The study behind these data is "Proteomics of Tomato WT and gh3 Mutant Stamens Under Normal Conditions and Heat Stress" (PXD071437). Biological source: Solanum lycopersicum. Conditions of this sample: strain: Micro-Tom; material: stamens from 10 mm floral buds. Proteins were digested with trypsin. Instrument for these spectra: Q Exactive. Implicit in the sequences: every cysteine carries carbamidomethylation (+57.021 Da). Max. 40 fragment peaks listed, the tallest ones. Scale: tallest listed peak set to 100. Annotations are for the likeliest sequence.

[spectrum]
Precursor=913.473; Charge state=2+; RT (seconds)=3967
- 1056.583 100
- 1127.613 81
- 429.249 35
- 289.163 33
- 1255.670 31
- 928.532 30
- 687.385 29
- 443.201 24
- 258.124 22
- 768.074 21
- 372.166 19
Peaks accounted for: 289.163 (y2 +NR), 687.385 (y6), 928.532 (y9 +GAI), 1056.583 (y11 +GA), 1127.613 (y12 +A), 1255.670 (y13 +Q), 258.124 (b2 +AW), 372.166 (b3 +N), 443.201 (b4 +A)
Ranking: {"AWNAQQAGAGAILVADNR": "99%"}
Modifications: none
Chemical formula: C78H124N26O25
Calculated mass: 1824.9231 Da
Backbone bonds with an ion: 9 of 17
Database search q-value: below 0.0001
Precursor neutral mass: 1824.931 Da